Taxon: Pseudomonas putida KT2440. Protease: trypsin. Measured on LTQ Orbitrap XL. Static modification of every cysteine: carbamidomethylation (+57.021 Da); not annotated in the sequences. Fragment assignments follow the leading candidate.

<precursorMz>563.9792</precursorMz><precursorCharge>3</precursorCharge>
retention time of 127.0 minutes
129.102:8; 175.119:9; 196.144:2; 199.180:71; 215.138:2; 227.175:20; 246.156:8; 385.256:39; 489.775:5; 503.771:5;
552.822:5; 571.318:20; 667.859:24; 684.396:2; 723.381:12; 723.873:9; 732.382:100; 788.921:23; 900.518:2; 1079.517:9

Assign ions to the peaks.
175.119: y1, 385.256: y3, 571.318: y5, 684.396: y6, 667.859: y11++, 732.382: y12++, 788.921: y13++, 227.175: b2, 503.771: b8++, 723.381: y12-H2O++, 723.873: y12-NH3++, 199.180: a2

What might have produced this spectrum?
LIEIERDHLADLPR
Estimated confidence: near certain, 99%